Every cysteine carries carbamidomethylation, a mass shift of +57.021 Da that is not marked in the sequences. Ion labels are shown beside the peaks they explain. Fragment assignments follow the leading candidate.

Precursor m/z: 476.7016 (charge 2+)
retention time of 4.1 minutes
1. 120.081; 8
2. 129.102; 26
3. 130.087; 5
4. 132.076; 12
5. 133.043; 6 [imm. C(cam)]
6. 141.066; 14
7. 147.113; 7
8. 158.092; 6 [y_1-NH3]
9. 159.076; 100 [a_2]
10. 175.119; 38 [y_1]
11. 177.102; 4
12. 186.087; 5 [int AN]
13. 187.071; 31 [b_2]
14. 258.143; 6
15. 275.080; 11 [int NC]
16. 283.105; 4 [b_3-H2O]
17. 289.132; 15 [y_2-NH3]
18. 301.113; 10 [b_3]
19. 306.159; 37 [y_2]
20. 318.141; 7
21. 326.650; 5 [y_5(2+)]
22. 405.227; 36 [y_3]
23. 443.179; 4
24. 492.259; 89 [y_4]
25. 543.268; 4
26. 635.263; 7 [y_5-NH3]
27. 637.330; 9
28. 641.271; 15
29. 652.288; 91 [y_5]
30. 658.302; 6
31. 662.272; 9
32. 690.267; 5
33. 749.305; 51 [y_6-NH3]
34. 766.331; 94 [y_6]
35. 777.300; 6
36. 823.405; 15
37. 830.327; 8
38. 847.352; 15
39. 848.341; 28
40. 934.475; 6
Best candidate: DANCSVMR - secure
Modified residues: only the fixed ones; Error: -1.7 ppm; Share of listed intensity explained: 74%; Residues the ladder does not order: D1-A2

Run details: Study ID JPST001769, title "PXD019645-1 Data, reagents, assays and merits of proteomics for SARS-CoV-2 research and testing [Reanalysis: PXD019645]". Cell line proteomes, likely fractionated for deep coverage and in part stable isotope labelled; LC-MS/MS on Orbitrap Fusion Lumos; reprocessed with MaxQuant. The proteins had been digested by trypsin. Tandem mass spectra were obtained on Orbitrap Fusion Lumos.